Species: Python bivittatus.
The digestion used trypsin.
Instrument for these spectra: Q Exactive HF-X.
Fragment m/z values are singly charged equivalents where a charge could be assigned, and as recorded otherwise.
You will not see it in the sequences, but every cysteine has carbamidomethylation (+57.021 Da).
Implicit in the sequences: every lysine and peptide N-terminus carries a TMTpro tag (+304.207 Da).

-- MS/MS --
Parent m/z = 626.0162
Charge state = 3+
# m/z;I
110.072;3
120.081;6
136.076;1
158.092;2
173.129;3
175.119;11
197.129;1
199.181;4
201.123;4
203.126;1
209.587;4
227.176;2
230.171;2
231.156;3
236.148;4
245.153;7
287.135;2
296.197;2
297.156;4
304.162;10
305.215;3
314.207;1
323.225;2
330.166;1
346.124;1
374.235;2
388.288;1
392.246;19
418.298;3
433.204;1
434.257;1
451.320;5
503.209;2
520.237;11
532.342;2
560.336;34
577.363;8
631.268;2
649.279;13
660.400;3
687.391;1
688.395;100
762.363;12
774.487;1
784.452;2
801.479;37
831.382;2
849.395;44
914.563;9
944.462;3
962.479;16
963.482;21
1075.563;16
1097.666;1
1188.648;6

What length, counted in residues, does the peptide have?
A total of 14 residues.

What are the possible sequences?
* SPAQILISLESEER, high

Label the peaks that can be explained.
175.119 = y1, 304.162 = y2, 433.204 = y3, 520.237 = y4, 649.279 = y5, 762.363 = y6, 849.395 = y7, 962.479 = y8, 1075.563 = y9, 1188.648 = y10, 392.246 = b1, 560.336 = b3, 688.395 = b4, 801.479 = b5, 914.563 = b6, 158.092 = y1-NH3, 287.135 = y2-NH3, 503.209 = y4-NH3, 631.268 = y5-H2O, 831.382 = y7-H2O, 944.462 = y8-H2O, 784.452 = b5-NH3, 532.342 = a3, 660.400 = a4, 173.129 = int IS-CO, 199.181 = int IL-CO, 201.123 = int IS, 227.176 = int IL, 296.197 = int LIS-H2O, 297.156 = int PAQ, 314.207 = int LIS, 330.166 = int SLE, 346.124 = int ESE, 305.215 = cleaved tag

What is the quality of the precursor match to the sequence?
A theoretical m/z of 626.0164 puts the error at -0.3 ppm.